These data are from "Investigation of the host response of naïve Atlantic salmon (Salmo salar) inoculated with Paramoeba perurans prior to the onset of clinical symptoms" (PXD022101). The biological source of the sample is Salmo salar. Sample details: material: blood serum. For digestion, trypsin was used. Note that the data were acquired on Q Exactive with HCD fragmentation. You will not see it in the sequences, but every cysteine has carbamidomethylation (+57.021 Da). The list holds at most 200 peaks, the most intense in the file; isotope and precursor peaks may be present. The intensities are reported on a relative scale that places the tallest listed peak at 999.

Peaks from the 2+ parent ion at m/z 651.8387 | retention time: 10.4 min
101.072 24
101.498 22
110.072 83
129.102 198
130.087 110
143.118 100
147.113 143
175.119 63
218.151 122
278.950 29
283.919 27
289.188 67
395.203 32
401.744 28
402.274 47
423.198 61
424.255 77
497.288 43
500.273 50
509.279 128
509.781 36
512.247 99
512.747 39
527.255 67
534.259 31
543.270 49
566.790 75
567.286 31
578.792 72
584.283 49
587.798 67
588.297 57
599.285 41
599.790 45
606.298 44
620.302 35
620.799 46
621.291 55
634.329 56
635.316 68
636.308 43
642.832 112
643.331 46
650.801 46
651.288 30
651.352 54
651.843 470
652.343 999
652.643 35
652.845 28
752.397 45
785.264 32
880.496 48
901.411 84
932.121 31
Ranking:
#1 AVDHVNKDIAAK with a sodium ion in place of a proton (+21.982 Da); the site is not settled: highly likely
Measured neutral mass: 1301.663 Da
Matched peaks: 147.113 y1 +K; 218.151 y2 +A; 289.188 y3 +A; 402.274 y4 +I; 880.496 y8; 509.279 y9²⁺ +H; 566.790 y10²⁺ +D; 423.198 b4; 636.308 b6 +VN; 901.411 b8 +KD[+21.9819]; 543.270 b10²⁺ +IA; 578.792 b11²⁺ +A; 129.102 y1-H2O; 130.087 y1-NH3; 500.273 y9-H2O²⁺; 534.259 b10-H2O²⁺; 143.118 a2; 395.203 a4; 642.832 parent-H2O²⁺; 651.843 parent²⁺; 110.072 immonium H; 509.781 y9²⁺ isotope; 643.331 parent-H2O²⁺ isotope